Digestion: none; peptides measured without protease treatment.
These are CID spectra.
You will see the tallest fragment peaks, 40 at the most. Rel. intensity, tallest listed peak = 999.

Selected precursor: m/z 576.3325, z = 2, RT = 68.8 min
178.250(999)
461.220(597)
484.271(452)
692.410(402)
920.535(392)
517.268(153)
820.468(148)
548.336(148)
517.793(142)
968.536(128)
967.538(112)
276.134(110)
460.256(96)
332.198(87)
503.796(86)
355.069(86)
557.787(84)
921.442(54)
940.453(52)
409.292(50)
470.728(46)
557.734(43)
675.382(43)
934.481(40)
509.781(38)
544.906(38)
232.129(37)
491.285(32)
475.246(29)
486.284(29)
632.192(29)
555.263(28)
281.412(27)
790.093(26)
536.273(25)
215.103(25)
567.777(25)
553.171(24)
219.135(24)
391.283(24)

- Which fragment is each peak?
  y2 +NV 232.13, y6 692.41, y7 +Q 820.47, y8 +F 967.54, y8^2+ 484.27, b3 +ALF 332.20, b4 +Q 460.26, b8 920.54, b9^2+ +N 517.79, y2-NH3 215.10, y6-NH3 675.38, y8 isotope 968.54

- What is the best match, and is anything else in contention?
  ALFQPHLINV
Estimated confidence: 99%